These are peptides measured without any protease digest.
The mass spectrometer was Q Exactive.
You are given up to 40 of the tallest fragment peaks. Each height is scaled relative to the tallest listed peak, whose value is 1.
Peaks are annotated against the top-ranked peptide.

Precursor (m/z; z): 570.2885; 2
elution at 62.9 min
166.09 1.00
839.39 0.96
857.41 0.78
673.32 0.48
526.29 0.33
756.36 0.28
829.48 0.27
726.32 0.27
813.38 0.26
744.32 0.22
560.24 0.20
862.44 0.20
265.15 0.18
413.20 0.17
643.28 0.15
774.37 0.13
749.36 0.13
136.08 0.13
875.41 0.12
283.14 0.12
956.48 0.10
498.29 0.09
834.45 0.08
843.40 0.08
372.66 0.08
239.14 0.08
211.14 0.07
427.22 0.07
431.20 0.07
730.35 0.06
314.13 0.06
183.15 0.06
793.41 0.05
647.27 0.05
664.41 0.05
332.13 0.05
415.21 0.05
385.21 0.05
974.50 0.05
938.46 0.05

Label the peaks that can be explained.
{"y1": 166.09, "a2": 183.15, "b2": 211.14, "y2": 265.15, "int. PTD": 314.13, "int. PTDV": 413.20, "b4": 427.22, "a5": 498.29, "b5": 526.29, "int. PTDVM(ox)": 560.24, "b6": 673.32, "b7-H2O": 756.36, "b7": 774.37, "b8-H2O": 857.41, "b8": 875.41, "b9-H2O": 956.48, "b9": 974.50}

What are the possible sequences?
1. LPTDVM(ox)TTVF (near certain, 98%)

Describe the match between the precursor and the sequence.
The m/z calculates to 570.2863, so the error is +3.9 ppm.

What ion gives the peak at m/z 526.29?
m/z 526.29 corresponds to b5, i.e. the first 5 residues (LPTDV), charge 1+.